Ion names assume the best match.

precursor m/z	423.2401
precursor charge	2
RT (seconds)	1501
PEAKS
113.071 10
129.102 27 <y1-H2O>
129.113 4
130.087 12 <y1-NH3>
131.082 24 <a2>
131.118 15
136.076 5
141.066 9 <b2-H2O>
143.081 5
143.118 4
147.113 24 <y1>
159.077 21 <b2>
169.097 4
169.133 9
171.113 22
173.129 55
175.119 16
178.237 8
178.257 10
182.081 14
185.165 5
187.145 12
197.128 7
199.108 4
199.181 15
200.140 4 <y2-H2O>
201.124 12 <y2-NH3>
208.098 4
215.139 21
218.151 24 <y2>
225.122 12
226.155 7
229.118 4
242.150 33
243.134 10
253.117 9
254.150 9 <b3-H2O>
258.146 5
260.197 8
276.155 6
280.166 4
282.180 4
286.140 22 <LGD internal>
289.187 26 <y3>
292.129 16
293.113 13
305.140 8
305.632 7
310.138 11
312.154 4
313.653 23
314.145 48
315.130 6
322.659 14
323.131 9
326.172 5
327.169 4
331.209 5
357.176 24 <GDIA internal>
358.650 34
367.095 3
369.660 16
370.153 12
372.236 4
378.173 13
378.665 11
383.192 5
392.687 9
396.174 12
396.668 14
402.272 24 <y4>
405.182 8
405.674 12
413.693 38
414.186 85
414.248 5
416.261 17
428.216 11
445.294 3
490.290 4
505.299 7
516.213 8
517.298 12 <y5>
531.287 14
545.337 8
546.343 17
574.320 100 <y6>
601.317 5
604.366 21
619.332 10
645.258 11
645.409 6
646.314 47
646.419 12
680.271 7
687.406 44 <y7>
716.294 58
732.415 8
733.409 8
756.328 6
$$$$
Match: GTLGDIAAK, probability 99%
Modifications: none; Calculated mass: 844.4654 Da; Share of listed intensity explained: 28%

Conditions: This sample is of Moorella thermoacetica ATCC 39073 origin. The sample: strain: ATCC 39073. Proteins were digested with trypsin. The measurements used Orbitrap Fusion Lumos as the mass spectrometer and HCD for fragmentation.